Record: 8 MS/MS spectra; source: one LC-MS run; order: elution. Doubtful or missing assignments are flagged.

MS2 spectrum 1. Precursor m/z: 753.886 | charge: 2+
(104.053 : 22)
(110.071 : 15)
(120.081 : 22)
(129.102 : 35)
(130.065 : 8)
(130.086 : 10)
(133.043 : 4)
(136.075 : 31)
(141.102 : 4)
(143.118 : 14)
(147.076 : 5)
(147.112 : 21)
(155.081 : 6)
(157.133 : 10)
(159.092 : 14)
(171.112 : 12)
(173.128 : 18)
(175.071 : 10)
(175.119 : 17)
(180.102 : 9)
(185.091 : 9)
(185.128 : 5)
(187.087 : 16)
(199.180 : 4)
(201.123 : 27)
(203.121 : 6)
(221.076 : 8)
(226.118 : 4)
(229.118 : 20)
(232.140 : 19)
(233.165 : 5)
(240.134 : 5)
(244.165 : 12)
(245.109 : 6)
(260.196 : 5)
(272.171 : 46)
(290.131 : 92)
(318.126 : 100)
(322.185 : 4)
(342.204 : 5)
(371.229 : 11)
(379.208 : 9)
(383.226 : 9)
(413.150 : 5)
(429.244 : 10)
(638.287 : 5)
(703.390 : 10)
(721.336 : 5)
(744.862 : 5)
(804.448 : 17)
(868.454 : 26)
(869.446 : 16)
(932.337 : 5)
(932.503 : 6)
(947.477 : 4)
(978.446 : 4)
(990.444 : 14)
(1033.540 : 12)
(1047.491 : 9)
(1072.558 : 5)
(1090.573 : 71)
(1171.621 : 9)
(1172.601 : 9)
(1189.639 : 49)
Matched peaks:
ion	m/z
y1	147.112
y2	260.196
y6	703.390
y7	804.448
y8	932.503
y10	1090.573
y11	1189.639
b2	318.126
y1-H2O	129.102
y1-NH3	130.086
y3-H2O	371.229
y10-H2O	1072.558
y11-H2O	1171.621
a2	290.131
internal VE-CO	201.123
internal VE	229.118
internal VEI	342.204
imm. M	104.053
imm. W	159.092
Candidate peptides:
- MWVGTQTSQVEIK (high)
Cleavages seen: 7 of 12

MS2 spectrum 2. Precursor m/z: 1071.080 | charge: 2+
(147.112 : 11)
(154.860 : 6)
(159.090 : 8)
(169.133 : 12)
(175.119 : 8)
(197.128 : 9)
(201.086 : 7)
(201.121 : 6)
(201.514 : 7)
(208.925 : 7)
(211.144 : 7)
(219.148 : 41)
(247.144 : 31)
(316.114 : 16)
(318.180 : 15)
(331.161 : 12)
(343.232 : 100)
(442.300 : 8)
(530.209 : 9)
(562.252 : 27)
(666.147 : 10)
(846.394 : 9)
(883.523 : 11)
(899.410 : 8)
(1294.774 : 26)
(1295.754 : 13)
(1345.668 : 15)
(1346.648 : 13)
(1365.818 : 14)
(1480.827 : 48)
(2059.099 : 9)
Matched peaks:
ion	m/z
y1	147.112
y3	343.232
y4	442.300
y8	883.523
y12	1294.774
y13	1365.818
y14	1480.827
b2	247.144
b3	318.180
b5	562.252
a2	219.148
internal VP-CO	169.133
internal VP	197.128
internal AE	201.086
internal AED	316.114
Candidate peptides:
- FVAEDVDAGQIILQEAVPVK (high)
Cleavages seen: 10 of 19

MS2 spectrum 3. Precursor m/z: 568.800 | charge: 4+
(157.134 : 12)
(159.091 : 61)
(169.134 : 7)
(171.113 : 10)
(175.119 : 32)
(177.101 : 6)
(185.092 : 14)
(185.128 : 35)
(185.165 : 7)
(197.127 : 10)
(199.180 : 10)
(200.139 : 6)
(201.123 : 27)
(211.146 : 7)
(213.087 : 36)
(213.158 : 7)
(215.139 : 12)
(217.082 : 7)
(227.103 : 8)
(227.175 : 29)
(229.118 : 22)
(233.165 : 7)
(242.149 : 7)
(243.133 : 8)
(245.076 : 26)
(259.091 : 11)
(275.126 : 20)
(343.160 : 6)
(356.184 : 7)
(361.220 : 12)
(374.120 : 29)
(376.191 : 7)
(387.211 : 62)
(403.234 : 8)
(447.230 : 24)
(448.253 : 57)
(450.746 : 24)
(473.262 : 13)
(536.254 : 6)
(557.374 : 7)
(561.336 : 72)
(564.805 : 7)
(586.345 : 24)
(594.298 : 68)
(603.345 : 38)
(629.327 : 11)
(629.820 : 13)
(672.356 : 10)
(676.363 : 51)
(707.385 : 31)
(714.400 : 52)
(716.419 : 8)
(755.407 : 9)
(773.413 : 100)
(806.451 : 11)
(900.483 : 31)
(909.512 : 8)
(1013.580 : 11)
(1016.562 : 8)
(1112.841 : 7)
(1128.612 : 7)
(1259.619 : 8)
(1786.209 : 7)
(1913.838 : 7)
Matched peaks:
ion	m/z
y1	175.119
y3	361.220
y4	448.253
y5	561.336
y6	676.363
y7	773.413
y7++	387.211
y11	1259.619
b2	275.126
b4	473.262
b5	586.345
b6	714.400
b7	900.483
b7++	450.746
b8	1013.580
b9	1128.612
b9++	564.805
b10++	629.327
y7-H2O	755.407
b3-H2O	356.184
internal PD-CO	185.092
internal VL-CO	185.165
internal LS	201.123
internal LP	211.146
internal PD	213.087
internal VL	213.158
internal EL-CO	215.139
internal DE-CO	217.082
internal LD	229.118
internal LQ	242.149
internal EL	243.133
internal DE	245.076
internal EE	259.091
internal DEE	374.120
imm. W	159.091
Candidate peptides:
- HHVVLQWLDEELPDLSVSR (high)
Cleavages seen: 14 of 18

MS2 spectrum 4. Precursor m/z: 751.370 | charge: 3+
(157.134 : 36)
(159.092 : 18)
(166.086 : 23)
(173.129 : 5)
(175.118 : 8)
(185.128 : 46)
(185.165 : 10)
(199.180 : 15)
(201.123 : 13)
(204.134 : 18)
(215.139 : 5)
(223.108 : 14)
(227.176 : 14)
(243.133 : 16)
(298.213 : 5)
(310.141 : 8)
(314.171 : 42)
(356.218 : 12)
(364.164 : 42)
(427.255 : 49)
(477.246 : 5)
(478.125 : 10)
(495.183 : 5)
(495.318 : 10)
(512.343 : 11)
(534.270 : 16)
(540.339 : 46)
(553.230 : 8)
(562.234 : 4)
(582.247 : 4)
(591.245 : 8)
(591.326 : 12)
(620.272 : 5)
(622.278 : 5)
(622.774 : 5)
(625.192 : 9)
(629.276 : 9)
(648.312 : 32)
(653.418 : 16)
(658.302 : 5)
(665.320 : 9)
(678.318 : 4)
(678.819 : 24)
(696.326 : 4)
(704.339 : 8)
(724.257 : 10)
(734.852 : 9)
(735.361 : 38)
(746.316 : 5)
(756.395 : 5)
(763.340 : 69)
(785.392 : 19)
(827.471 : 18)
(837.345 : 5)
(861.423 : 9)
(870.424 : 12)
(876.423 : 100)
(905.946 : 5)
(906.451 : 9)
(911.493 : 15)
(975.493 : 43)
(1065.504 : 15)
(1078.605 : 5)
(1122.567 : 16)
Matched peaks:
ion	m/z
y2	204.134
y3	364.164
y4	477.246
y5	534.270
y6	648.312
y7	763.340
y8	876.423
y9	975.493
y10	1122.567
b2	185.128
b3	314.171
b4	427.255
b5	540.339
b6	653.418
y7-NH3	746.316
a2	157.134
a5	512.343
internal IS-CO	173.129
internal LL-CO	199.180
internal IS	201.123
internal LE-CO	215.139
internal LL	227.176
internal LE	243.133
internal LEL	356.218
internal SDDC(+57.02)	478.125
Candidate peptides:
- ALELLISDDC(+57.02)FVLDNGLC(+57.02)GK (high)
Cleavages seen: 14 of 19

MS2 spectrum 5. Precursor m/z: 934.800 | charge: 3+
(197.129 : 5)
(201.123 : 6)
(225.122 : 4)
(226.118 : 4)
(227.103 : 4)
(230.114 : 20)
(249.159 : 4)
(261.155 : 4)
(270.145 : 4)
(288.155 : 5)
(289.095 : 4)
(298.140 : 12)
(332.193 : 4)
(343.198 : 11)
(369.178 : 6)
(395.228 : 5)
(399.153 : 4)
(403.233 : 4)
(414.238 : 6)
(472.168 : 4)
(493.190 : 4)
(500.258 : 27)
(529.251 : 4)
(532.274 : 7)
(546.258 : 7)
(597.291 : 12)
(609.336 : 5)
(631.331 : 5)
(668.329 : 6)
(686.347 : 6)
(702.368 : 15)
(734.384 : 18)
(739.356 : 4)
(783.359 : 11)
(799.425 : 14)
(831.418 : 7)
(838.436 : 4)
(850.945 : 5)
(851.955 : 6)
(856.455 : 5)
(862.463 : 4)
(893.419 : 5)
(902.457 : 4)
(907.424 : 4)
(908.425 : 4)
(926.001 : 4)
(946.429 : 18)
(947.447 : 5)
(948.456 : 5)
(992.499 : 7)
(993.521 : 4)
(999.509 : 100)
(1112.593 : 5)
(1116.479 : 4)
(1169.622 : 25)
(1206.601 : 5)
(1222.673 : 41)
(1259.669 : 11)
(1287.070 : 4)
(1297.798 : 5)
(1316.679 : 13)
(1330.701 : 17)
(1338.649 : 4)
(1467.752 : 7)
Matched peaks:
ion	m/z
y2	261.155
y3	332.193
y4	403.233
y5	532.274
y6	631.331
y7	702.368
y8	831.418
y9	902.457
y10	999.509
y10++	500.258
y11	1112.593
y12	1169.622
y13	1316.679
b3	230.114
b4	343.198
b5	414.238
b8	686.347
b9	799.425
b10	856.455
b8-H2O	668.329
b10-H2O	838.436
internal C(+57.02)Q	289.095
internal PAE	298.140
internal PAEA	369.178
internal PAEAVE	597.291
Candidate peptides:
- SAALASGQLGPLMC(+57.02)QFGLPAEAVEAANK with an M+1 precursor (low)
- SAALASGQLGPLMC(+57.02)Q(+0.98)FGLPAEAVEAANK (very low)

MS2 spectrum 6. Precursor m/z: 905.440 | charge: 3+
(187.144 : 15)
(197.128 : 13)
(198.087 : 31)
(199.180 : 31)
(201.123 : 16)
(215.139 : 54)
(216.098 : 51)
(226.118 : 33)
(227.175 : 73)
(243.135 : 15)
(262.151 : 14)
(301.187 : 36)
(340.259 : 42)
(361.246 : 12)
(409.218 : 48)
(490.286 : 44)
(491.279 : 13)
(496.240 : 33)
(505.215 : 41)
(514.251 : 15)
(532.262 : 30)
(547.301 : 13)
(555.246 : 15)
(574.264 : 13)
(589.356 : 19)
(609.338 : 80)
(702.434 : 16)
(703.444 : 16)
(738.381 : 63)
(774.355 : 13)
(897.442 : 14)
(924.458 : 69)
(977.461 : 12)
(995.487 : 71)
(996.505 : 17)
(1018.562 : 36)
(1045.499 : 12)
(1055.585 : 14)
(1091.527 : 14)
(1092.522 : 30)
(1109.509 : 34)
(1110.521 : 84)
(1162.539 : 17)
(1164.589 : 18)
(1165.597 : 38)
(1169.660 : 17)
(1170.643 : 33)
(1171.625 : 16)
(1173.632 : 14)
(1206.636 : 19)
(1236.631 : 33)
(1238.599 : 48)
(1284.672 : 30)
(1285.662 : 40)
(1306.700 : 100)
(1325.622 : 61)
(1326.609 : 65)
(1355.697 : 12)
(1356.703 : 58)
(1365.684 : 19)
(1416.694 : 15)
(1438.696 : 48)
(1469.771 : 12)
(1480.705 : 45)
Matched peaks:
ion	m/z
y2	262.151
y3	409.218
y5	609.338
y6	738.381
y7	924.458
y8	995.487
y9	1110.521
y10	1238.599
y11	1325.622
y12	1438.696
y16++	897.442
y19++	1091.527
b2	215.139
b5	532.262
b9	977.461
b11	1162.539
y9-H2O	1092.522
b2-H2O	197.128
b5-H2O	514.251
a2	187.144
internal PQYGQ	574.264
Candidate peptides:
- LTSTEPQYGQGILSQDAWESLFSR with an M+1 precursor (fairly high)
Cleavages seen: 15 of 23

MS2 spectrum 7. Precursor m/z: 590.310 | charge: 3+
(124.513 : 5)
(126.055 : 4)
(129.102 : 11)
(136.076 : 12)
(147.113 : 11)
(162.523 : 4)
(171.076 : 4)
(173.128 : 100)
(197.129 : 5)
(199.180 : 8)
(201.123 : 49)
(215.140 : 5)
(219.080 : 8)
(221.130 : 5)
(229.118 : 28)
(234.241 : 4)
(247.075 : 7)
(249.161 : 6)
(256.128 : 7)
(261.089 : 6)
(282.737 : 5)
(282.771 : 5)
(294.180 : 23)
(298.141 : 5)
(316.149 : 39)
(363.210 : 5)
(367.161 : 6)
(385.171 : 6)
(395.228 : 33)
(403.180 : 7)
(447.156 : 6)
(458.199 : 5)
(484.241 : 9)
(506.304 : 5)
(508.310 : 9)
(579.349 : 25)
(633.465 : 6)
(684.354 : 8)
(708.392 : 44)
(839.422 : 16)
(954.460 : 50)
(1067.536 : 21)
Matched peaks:
ion	m/z
y1	147.113
y2	294.180
y3	395.228
y4	508.310
y5	579.349
y6	708.392
y7	839.422
y8	954.460
y9	1067.536
b2	201.123
b3	316.149
y1-H2O	129.102
b3-H2O	298.141
b7-H2O	684.354
a2	173.128
internal IT-H2O	197.129
internal IT	215.140
internal DM-CO	219.080
internal ID	229.118
internal DM	247.075
internal ME	261.089
internal DISS	403.180
internal DMEA	447.156
Candidate peptides:
- SIDISSVLDMEAITFK (fairly high)
Cleavages seen: 11 of 15

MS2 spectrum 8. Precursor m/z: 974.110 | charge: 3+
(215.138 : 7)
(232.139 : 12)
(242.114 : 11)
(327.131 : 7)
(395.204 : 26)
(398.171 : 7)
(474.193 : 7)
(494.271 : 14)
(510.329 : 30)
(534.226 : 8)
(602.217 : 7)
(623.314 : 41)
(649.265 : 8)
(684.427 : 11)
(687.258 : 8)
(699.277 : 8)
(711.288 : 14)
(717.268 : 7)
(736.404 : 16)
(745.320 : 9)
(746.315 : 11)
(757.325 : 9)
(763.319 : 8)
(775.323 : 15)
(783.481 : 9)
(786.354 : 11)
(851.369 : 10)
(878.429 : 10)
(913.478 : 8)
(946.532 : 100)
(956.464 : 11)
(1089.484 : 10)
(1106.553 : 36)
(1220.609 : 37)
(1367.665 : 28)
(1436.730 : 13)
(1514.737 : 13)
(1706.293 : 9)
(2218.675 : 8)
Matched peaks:
ion	m/z
y2	232.139
y3	395.204
y4	494.271
y5	623.314
y6	736.404
y8	946.532
y9	1106.553
y10	1220.609
y11	1367.665
y12	1514.737
b3-H2O	242.114
internal TI	215.138
Candidate peptides:
- SATIDTSMFC(+57.02)EYFFNC(+57.02)PIIEVYGR (fairly high)
Cleavages seen: 10 of 23

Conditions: Sampled organism(s): Homo sapiens. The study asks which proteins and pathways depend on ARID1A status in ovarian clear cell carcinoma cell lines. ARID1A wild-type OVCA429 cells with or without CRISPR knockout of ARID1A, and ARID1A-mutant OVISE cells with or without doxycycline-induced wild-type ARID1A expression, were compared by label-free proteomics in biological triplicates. Conditions of this sample: material: cultured cells; medium: RPMI 1640 with 10% fetal calf serum. The data were collected using HCD fragmentation.